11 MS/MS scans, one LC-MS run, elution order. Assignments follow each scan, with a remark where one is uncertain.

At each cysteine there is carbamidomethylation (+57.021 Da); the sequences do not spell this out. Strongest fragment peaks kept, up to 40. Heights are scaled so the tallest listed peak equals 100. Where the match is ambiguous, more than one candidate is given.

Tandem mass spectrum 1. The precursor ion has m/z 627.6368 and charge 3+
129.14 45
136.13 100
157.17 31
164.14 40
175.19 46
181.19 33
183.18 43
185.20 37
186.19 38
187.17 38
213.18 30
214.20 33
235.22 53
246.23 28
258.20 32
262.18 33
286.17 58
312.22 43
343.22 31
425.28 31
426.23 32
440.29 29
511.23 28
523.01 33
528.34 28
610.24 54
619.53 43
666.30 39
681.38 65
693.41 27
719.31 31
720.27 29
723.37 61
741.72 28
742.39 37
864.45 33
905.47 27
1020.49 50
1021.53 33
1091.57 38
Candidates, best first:
- ADVLPLDSN(+0.98)HVNTEEAR (tentative, 45%)
- ADVLPLDSNHVN(+0.98)TEEAR (tentative, 45%)
Labelled peaks, taking the likeliest candidate: [(157.17, "y1-H2O+"), (175.19, "y1+"), (246.23, "y2+"), (258.20, "a3+"), (286.17, "b3+"), (425.28, "y11+++"), (693.41, "y12++"), (719.31, "y6+"), (741.72, "y13++"), (905.47, "y16++")]

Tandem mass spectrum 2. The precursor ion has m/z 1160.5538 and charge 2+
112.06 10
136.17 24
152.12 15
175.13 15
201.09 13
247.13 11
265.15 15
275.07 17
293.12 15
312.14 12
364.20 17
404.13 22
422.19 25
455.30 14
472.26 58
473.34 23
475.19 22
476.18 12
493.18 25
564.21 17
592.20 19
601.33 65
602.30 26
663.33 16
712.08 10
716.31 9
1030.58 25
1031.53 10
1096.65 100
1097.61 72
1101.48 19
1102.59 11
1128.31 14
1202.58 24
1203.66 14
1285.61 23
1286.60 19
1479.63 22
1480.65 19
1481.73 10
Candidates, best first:
- EYEAVAIGHM(+15.99)TAGGTVDEPISR isolated at M+1 (firm, 99%)
Modified residues: oxidation on M10
Cleavages seen: 12 of 21
Labelled peaks: [(136.17, "imm(Y)"), (175.13, "y1+"), (265.15, "a2+"), (275.07, "b2-H2O+"), (293.12, "b2+"), (404.13, "b3-H2O+"), (422.19, "b3+"), (455.30, "y4-NH3+"), (472.26, "y4+"), (473.34, "y4+ 13C"), (475.19, "b4-H2O+"), (493.18, "b4+"), (564.21, "a5+"), (592.20, "b5+"), (601.33, "y5+"), (602.30, "y5+ 13C"), (663.33, "b6+"), (716.31, "y6+"), (1030.58, "y10+"), (1031.53, "y10+ 13C"), (1101.48, "y11+"), (1102.59, "y11+ 13C"), (1202.58, "y12+"), (1203.66, "y12+ 13C")]

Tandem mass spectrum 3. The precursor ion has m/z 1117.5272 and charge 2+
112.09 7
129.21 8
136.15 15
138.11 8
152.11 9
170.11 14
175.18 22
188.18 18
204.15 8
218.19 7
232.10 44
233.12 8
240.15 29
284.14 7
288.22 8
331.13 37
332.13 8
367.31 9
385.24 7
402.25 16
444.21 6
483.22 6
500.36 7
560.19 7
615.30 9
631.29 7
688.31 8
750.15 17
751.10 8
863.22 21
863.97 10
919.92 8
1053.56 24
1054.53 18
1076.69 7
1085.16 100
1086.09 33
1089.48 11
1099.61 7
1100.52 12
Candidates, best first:
- ACVIPEGM(+15.99)VIGENAEEDARR isolated at M+2 (good, 85%)
Modified residues: oxidation on M8
Cleavages seen: 5 of 19
Labelled peaks: [(175.18, "y1+"), (204.15, "a2+"), (232.10, "b2+"), (331.13, "b3+ or y2+"), (385.24, "y3-NH3+"), (402.25, "y3+"), (444.21, "b4+"), (500.36, "y4-NH3+"), (1089.48, "y9+")]

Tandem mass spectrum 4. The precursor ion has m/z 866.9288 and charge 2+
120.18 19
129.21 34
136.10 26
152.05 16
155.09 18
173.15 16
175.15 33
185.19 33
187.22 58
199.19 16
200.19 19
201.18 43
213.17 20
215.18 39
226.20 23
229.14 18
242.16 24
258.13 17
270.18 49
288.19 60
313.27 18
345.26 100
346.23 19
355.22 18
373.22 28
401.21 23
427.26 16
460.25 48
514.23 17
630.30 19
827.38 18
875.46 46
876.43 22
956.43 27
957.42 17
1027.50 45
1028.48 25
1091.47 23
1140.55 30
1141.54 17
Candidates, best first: no reliable match

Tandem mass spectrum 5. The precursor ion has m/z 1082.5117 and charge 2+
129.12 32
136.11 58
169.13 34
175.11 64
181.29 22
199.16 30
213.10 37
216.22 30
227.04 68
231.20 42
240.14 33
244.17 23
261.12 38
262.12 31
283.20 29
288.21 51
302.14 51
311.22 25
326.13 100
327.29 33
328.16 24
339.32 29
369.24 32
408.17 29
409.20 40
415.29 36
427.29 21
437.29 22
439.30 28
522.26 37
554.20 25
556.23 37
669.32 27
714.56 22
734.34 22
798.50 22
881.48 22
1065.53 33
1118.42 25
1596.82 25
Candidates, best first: unassigned

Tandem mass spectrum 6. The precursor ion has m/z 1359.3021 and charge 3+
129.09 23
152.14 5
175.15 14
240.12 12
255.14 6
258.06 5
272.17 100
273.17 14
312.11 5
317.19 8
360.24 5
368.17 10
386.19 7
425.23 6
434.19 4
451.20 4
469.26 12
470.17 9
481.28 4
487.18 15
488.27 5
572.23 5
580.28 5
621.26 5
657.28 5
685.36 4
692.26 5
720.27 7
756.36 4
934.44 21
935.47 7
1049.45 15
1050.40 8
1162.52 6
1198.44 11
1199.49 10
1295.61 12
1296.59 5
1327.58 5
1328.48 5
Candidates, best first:
- EQKTPEGQAPEEIIM(+15.99)DQHEEIEAVEPEASAEQVDPR isolated at M+1 (tentative, 55%)
Labelled peaks: [(175.15, "y1+"), (240.12, "b2-H2O+"), (255.14, "y2-NH3+"), (258.06, "b2+"), (272.17, "y2+"), (368.17, "b3-H2O+"), (386.19, "b3+"), (451.20, "y8++"), (469.26, "b4-H2O+ or y4-NH3+"), (487.18, "b4+"), (488.27, "b4+ 13C"), (685.36, "a6+"), (1049.45, "b10-NH3+"), (1050.40, "b10-NH3+ 13C"), (1198.44, "y11+"), (1199.49, "y11+ 13C"), (1327.58, "y12+")]

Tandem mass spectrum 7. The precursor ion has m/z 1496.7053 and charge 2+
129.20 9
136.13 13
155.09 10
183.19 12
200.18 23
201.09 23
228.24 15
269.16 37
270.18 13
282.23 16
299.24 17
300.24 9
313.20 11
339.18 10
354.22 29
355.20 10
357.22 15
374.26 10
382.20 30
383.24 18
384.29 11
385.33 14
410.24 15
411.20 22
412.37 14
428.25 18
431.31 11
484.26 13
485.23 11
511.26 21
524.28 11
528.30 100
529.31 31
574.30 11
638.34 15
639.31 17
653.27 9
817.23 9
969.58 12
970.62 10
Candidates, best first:
- QVAEYADGIGPDYHM(+15.99)LIEETSQPGNIK isolated at M+1 (tentative, 60%)
Labelled peaks: [(129.20, "y1-H2O+"), (136.13, "imm(Y)"), (200.18, "a2+"), (228.24, "b2+"), (282.23, "b3-NH3+"), (299.24, "b3+"), (357.22, "y3-NH3+"), (374.26, "y3+"), (410.24, "b4-H2O+"), (411.20, "b4-NH3+"), (428.25, "b4+"), (431.31, "y4+"), (511.26, "y5-NH3+"), (528.30, "y5+"), (529.31, "y5+ 13C"), (574.30, "b5-NH3+"), (638.34, "y6-H2O+"), (639.31, "y6-NH3+"), (817.23, "b8-NH3+")]

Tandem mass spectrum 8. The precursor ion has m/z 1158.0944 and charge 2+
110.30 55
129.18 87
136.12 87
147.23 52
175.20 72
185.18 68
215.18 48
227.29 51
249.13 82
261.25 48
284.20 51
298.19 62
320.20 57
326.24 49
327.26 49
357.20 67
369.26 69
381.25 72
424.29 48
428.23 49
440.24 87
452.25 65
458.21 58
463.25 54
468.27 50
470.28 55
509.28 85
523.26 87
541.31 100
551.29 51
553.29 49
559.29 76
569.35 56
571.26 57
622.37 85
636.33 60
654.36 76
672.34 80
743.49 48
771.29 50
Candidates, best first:
- TM(+15.99)ACGIAGLSVAADSLSAIKYAK isolated at M+1 (tentative, 55%)
Labelled peaks: [(129.18, "y1-H2O+"), (136.12, "imm(Y)"), (147.23, "y1+"), (249.13, "b2+"), (320.20, "b3+"), (381.25, "y3+"), (509.28, "y4+"), (622.37, "y5+")]

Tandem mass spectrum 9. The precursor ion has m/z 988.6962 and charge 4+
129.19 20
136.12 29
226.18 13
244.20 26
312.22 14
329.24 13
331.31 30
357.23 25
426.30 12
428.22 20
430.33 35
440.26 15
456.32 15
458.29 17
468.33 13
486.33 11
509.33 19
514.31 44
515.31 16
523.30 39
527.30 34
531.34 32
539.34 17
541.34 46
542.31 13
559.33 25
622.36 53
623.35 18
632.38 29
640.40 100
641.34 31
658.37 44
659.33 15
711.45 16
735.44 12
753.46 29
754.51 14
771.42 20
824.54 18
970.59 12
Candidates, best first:
- DGKAETYFVALDDTGHVINSGYQTCAEYDTDPQAAK isolated at M+1 (speculative, 25%)
- DGKAETYFVALDDTGHVIN(+0.98)SGYQTCAEYDTDPQAAK (speculative, 5%)
Labelled peaks, taking the likeliest candidate: [(129.19, "y1-H2O+"), (136.12, "imm(Y)"), (514.31, "y5+"), (515.31, "y5+ 13C"), (735.44, "y13++")]

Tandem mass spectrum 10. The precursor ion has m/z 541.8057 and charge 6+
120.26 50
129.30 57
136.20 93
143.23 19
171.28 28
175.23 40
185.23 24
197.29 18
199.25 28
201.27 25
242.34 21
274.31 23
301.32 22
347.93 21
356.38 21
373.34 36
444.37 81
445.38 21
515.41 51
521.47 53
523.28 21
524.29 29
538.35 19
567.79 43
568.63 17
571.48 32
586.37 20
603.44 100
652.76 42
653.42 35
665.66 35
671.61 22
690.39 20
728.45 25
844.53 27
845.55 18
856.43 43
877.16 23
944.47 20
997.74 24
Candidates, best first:
- KIPAHM(+15.99)IIIASHRPDITTYLLGSNAAAVVR isolated at M+1 (fair, 80%)
- KIPAHM(+15.99)IIIASHRPDITTYLLGSN(+0.98)AAAVVR (speculative, 10%)
Labelled peaks, taking the likeliest candidate: [(136.20, "imm(Y)"), (175.23, "y1+"), (242.34, "b2+"), (274.31, "y2+"), (347.93, "b6++"), (356.38, "y3-NH3+"), (373.34, "y3+"), (444.37, "y4+"), (445.38, "y4+ 13C"), (515.41, "y5+"), (586.37, "y6+"), (671.61, "b18+++"), (844.53, "y9+"), (845.55, "y9+ 13C"), (997.74, "b18-H2O++")]

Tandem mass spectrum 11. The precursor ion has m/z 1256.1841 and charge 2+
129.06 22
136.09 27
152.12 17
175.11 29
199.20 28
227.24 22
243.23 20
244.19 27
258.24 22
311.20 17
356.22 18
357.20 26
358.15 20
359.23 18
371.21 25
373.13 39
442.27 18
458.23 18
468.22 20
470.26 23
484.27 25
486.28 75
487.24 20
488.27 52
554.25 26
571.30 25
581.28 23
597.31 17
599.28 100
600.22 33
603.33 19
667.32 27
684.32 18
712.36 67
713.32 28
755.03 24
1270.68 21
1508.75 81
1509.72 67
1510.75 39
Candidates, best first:
- IIDGAELLIPM(+15.99)AGLINKEDELAR isolated at M+1 (good, 90%)
Modified residues: oxidation on M11
Cleavages seen: 8 of 22
Labelled peaks: [(175.11, "y1+"), (199.20, "a2+"), (227.24, "b2+"), (359.23, "y3+"), (371.21, "a4+"), (442.27, "a5+"), (470.26, "b5+"), (488.27, "y4+"), (571.30, "a6+"), (581.28, "b6-H2O+"), (599.28, "b6+"), (600.22, "b6+ 13C"), (603.33, "y5+"), (684.32, "a7+"), (712.36, "b7+"), (713.32, "b7+ 13C")]

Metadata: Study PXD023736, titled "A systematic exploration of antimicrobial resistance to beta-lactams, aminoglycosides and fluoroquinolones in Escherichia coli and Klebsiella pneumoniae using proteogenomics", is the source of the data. Sample from Escherichia coli. Clinical Escherichia coli and Klebsiella pneumoniae isolates were profiled by whole genome sequencing, broth microdilution susceptibility testing and shotgun proteomics to see which antimicrobial resistance proteins can be detected by LC-MS/MS and explain resistance to beta-lactams, aminoglycosides and fluoroquinolones. Protein abundances, including porins, were compared between resistant and susceptible isolates. The proteins were cleaved with trypsin. Measured on Orbitrap Fusion Lumos (HCD). Low-resolution MS/MS; allow 0.5 m/z on fragment masses.